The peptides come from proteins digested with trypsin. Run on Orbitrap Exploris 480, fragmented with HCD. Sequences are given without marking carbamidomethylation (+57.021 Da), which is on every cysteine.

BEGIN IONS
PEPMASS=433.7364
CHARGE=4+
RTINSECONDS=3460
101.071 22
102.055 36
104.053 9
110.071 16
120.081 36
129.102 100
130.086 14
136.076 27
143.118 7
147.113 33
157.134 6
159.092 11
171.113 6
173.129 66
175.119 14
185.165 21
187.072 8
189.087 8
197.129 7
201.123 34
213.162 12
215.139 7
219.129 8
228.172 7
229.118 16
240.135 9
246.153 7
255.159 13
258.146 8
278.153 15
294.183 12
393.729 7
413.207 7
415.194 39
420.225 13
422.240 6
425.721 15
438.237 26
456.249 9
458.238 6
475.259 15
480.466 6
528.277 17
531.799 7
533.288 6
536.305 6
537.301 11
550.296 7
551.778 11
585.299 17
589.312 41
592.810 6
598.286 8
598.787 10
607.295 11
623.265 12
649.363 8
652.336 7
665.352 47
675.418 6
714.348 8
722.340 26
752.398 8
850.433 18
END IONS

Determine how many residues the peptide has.
15 residues in total.

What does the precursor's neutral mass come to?
It comes to 1730.916 Da, via (m/z − 1.00728) × 4.

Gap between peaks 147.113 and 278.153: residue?
Peak-to-peak difference 131.040; matches methionine (M), residue mass 131.040.

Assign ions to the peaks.
129.10 is y1-H2O, 589.31 is y10²⁺, 102.06 is a1, 147.11 is y1, 438.24 is b4-H2O, 722.34 is y6, 850.43 is y7, 425.72 is y7²⁺, 278.15 is y2, 475.26 is y8²⁺, 130.09 is y1-NH3, 623.27 is y5, 537.30 is b5-H2O, 456.25 is b4, 240.14 is b2-H2O, 104.05 is imm(M), 258.15 is b2, 531.80 is y9²⁺, 652.34 is b6-H2O, 413.21 is internal-PTVD

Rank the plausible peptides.
* EKPTVDLVKVTDEMK | 99%

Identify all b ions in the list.
b2 and b4.

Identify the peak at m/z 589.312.
The peak at m/z 589.312 is y10²⁺: the last 10 residues (DLVKVTDEMK), charge 2+.

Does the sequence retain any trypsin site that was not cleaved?
1: after K9.

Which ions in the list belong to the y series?
y1, y2, y5, y6, y7, y8, y9 and y10.